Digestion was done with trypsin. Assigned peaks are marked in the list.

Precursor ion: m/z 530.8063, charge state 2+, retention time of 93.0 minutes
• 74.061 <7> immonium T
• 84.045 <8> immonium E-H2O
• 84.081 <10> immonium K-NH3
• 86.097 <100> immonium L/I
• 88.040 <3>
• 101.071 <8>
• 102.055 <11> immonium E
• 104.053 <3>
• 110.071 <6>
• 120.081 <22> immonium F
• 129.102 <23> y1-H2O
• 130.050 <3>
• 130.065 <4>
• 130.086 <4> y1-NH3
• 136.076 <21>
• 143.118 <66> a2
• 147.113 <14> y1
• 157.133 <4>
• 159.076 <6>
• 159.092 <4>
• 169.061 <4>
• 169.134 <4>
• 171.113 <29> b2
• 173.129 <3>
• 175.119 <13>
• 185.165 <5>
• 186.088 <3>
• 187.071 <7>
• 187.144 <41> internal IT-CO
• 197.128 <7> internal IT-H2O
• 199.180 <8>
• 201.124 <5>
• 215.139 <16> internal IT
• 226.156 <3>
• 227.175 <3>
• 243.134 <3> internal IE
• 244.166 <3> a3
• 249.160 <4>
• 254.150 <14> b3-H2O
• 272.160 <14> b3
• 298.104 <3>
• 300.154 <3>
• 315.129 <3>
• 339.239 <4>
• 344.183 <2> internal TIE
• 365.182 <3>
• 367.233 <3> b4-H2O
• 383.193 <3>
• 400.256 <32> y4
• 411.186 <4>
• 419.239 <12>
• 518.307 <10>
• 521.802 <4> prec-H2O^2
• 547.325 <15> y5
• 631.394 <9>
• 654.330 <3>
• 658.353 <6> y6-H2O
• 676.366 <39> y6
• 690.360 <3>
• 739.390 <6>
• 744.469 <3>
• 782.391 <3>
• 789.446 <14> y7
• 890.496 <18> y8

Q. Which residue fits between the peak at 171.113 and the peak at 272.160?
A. A residue mass of 101.048, that of threonine (T), matches the observed gap of 101.047.

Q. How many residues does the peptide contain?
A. A total of 10 residues.

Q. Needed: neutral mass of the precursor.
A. Multiplying (m/z − 1.00728) by 2 gives a neutral mass of 1059.598 Da.

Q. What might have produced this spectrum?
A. GITIEFPGVK
P(correct): 0.99

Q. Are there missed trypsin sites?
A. No missed cleavages.

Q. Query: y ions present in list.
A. y1, y4, y5, y6, y7 and y8.

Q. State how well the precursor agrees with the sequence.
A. With a calculated m/z of 530.8055, the error comes to +1.5 ppm.

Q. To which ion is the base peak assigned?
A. The ion observed at m/z 86.097 is immonium L/I. It represents the immonium ion of leucine or isoleucine.